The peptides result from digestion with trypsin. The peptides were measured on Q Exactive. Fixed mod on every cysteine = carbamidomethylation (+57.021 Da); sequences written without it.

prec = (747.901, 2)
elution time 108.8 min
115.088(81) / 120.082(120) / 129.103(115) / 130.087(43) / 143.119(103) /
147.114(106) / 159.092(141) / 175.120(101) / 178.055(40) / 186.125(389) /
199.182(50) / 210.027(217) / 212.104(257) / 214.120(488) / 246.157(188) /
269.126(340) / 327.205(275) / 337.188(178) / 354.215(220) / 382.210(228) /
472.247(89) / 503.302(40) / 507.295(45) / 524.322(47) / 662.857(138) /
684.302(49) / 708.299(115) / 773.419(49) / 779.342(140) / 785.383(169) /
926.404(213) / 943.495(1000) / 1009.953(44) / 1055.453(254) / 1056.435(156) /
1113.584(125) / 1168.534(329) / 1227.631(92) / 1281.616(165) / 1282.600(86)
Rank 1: GLPNGLPVDEWGIK - probable
Modified residues: none
Chemical formula: C69H107N17O20
Monoisotopic mass: 1493.7878 Da
Intensity explained: 40%
Ion assignments: [(129.10, "y1-H2O"), (130.09, "y1-NH3"), (143.12, "a2"), (147.11, "y1"), (159.09, "immonium W"), (269.13, "int(PNG)"), (354.22, "a4"), (382.21, "b4"), (472.25, "y8²⁺"), (503.30, "y4"), (662.86, "y12²⁺"), (684.30, "int(PVDEWG)"), (943.50, "y8"), (1113.58, "y10"), (1227.63, "y11")]
Apparently also in the isolation window: NVIIEFASMEDAR (2+), giving y1 175.12, b2 214.12, y2 246.16, b3 327.21, y6 708.30, y7 779.34, y8 926.40, y9 1055.45, y10 1168.53, y11 1281.62